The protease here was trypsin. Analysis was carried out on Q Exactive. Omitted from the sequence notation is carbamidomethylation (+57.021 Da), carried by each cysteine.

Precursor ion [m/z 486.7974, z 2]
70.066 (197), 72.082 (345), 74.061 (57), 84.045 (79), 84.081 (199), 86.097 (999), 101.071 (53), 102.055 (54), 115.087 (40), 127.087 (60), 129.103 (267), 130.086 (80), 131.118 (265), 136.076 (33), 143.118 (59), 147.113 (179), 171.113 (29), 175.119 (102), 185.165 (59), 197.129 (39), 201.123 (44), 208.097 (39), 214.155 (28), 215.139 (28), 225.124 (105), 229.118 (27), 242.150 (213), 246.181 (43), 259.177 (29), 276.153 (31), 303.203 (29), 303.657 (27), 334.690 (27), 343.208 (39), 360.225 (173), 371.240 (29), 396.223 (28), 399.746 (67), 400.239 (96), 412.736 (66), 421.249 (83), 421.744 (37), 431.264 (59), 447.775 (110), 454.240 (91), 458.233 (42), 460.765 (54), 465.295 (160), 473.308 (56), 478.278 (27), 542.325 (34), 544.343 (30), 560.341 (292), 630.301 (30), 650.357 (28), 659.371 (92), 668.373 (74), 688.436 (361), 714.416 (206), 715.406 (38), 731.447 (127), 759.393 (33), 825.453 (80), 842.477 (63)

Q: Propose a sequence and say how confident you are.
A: LQK[Carbamyl]SIGGVK
Posterior probability: 0.90

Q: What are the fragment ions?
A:
72.08 → immonium V
84.05 → immonium Q-NH3
84.08 → immonium K-NH3
86.10 → immonium L/I
101.07 → immonium Q
129.10 → y1-H2O
130.09 → y1-NH3
143.12 → internal IG-CO
147.11 → y1
171.11 → internal IG
201.12 → internal SI
214.16 → a2
225.12 → b2-NH3
242.15 → b2
246.18 → y2
303.20 → y3
360.23 → y4
396.22 → b3-NH3
421.25 → y8-H2O 2+
421.74 → y8-NH3 2+
473.31 → y5
478.28 → precursor-NH3 2+
542.33 → y6-H2O
560.34 → y6
714.42 → y7-NH3
731.45 → y7
842.48 → y8-NH3

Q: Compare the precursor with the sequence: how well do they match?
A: By calculation the m/z is 486.7955, which means an error of +4.0 ppm.